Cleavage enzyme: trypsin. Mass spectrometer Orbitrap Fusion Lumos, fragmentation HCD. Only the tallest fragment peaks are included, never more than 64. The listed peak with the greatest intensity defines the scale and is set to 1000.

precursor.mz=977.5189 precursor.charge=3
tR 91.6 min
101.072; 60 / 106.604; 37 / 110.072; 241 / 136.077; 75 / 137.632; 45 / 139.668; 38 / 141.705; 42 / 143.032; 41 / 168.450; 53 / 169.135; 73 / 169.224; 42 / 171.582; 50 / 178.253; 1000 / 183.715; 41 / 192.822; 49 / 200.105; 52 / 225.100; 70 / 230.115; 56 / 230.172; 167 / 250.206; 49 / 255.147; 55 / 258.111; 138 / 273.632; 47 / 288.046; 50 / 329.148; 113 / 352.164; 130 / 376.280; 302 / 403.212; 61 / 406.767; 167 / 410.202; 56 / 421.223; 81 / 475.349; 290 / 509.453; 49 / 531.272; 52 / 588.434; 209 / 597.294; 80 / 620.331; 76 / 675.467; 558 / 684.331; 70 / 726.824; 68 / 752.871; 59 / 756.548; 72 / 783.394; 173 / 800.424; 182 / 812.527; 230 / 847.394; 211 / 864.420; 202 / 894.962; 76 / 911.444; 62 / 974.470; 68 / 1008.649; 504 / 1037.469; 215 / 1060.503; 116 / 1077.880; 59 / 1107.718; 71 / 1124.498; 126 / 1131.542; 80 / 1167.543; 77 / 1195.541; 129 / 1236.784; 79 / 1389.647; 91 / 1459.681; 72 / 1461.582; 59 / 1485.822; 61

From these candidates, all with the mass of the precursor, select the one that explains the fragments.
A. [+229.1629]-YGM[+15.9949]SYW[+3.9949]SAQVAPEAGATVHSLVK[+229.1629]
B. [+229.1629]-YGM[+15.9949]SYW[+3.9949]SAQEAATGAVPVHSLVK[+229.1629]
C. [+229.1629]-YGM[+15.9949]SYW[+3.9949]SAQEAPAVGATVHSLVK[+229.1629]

Answer: B

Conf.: 90%
Fragment assignments:
675.467  y4
1008.649  y7
376.280  y1
475.349  y2
110.072  immonium H
812.527  y5
1037.469  b6
847.394  b5
588.434  y3
783.394  b5-CH4SO
406.767  y5²⁺
230.172  cleaved tag
258.111  internal-QE
1195.541  b8
1124.498  b7
1060.503  b7-CH4SO
329.148  internal-AQE
421.223  internal-PVHS
597.294  b3
1131.542  b8-CH4SO
1167.543  a8
620.331  b4-CH4SO
136.077  immonium Y
1459.681  b11-CH4SO
1107.718  y8
225.100  internal-HS
684.331  b4
101.072  immonium Q
230.115  internal-ATG
200.105  internal-AQ